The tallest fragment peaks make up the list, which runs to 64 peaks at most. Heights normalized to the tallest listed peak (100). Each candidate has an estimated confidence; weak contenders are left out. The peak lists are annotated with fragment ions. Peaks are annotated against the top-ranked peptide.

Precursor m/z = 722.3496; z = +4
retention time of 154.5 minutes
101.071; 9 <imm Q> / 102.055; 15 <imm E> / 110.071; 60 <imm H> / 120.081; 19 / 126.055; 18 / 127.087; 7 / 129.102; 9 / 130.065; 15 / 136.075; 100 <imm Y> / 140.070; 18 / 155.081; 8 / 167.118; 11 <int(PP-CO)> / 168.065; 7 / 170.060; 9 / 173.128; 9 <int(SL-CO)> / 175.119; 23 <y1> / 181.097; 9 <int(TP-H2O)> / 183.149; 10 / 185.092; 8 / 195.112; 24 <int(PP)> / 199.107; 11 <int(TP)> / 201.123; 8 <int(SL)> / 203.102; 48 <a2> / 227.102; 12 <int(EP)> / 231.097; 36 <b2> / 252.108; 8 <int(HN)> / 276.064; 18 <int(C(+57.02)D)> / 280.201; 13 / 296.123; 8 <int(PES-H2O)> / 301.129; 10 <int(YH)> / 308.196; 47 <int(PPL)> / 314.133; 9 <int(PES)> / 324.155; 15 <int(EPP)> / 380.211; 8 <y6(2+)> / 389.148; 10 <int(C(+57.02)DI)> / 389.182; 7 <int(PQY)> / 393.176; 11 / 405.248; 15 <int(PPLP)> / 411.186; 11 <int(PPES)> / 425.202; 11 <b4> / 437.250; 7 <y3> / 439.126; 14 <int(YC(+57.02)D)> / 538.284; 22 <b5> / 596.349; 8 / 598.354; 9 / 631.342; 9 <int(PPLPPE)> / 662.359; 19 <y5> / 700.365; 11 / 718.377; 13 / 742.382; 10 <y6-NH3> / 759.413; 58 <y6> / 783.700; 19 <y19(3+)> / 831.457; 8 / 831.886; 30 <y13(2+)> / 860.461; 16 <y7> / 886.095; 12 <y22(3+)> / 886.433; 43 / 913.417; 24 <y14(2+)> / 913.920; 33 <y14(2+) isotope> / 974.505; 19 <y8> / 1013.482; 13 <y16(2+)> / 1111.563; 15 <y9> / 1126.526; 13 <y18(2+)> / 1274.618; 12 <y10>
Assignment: TEPPLPPESLYC(+57.02)DIYHNTPPQYVR (confidence 99%)
Elemental formula: C131H192N32O40S; Mass error: -0.0 ppm; Explained intensity: 79%; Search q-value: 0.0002; Organism: Brugia malayi; Order taken from the database: T1-E2, P7-E8, S9-L10, C12-I14, P20-Q21, Y22-V23

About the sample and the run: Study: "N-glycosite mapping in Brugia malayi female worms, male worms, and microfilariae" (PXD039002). The sample was sourced from Brugia malayi. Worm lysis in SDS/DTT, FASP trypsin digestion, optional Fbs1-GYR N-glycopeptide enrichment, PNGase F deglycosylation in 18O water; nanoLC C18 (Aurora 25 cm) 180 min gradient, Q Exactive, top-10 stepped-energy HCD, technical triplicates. Sample conditions: material: whole worms; time: adult male; treatment: PNGase F deglycosylation in 18O water; extract: total tryptic peptides (no enrichment). The enzyme used for digestion was trypsin. Note that the instrument was Q Exactive.